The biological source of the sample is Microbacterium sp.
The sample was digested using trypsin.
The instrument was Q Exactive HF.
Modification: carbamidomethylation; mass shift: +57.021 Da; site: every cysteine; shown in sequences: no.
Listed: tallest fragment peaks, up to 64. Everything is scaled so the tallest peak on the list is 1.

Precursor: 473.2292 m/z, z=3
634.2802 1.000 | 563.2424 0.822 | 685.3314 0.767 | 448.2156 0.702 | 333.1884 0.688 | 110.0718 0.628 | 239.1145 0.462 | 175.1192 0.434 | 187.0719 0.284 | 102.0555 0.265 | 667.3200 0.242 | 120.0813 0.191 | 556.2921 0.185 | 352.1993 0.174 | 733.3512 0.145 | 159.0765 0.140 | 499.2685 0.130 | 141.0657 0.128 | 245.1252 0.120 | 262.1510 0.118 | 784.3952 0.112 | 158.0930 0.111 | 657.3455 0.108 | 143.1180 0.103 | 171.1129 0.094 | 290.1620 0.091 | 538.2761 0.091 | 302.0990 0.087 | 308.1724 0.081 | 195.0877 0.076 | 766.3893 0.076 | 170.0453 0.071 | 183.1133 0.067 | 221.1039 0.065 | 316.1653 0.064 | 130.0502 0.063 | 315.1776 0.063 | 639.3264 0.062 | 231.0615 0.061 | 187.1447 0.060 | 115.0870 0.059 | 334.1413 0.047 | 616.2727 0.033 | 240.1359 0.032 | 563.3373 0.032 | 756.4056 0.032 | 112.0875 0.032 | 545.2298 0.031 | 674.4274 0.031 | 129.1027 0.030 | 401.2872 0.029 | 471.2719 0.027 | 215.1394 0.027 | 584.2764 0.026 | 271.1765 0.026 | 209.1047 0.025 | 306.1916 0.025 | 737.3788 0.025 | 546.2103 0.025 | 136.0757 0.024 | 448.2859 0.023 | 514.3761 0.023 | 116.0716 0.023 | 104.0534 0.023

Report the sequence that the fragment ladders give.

Precursor (3+) at m/z 473.2292: neutral mass 1416.666 Da.

y series, C-terminal residue first, counted from water plus a proton (19.018):
y1 175.1192: +156.1014 = R
y2 262.1510: +87.0318 = S
y3 333.1884: +71.0374 = A
y4 448.2156: +115.0272 = D
y5 563.2424: +115.0268 = D
y6 634.2802: +71.0378 = A
y7 733.3512: +99.0710 = V
What remains between the final y ion and the whole peptide (MH+)? 684.32 = a stretch of undetermined residues

Beginning at a proton (1.007), read the b ions from the N-terminus:
b2 239.1145: +238.1072 = a gap, perhaps H + T
b3 352.1993: +113.0848 = L/I
b4 499.2685: +147.0692 = F
b5 556.2921: +57.0236 = G
b6 685.3314: +129.0393 = E
b7 784.3952: +99.0638 = V

Reading, N- to C-terminus: [gap 238.1072]LFGEVADDASR (unresolved stretches are given as masses). Mass does not tell L from I, so L stands for either.

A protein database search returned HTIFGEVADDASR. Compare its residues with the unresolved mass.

HT weighs 238.107, for the gap of 238.1072.
The whole peptide comes to 1416.663 Da, against 1416.666 measured.

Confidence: confident
Peak identities: {"102.0555": "Imm-E", "110.0718": "Imm-H", "112.0875": "Imm-R-NH3", "120.0813": "Imm-F", "141.0657": "AS-H2O internal", "143.1180": "VA-CO internal", "158.0930": "y1-NH3+", "159.0765": "AS internal", "171.1129": "VA internal", "175.1192": "y1+", "187.0719": "GE internal", "187.1447": "TI-CO internal", "215.1394": "TI internal", "221.1039": "b2-H2O+", "231.0615": "DD internal", "239.1145": "b2+", "245.1252": "y2-NH3+", "262.1510": "y2+", "302.0990": "ADD internal", "315.1776": "y3-H2O+", "316.1653": "y3-NH3+", "333.1884": "y3+", "334.1413": "FGE internal", "352.1993": "b3+", "448.2156": "y4+", "471.2719": "a4+", "499.2685": "b4+", "538.2761": "b5-H2O+", "545.2298": "y5-H2O+", "556.2921": "b5+", "563.2424": "y5+", "616.2727": "y6-H2O+", "634.2802": "y6+", "667.3200": "b6-H2O+", "685.3314": "b6+", "733.3512": "y7+", "756.4056": "a7+", "766.3893": "b7-H2O+", "784.3952": "b7+"}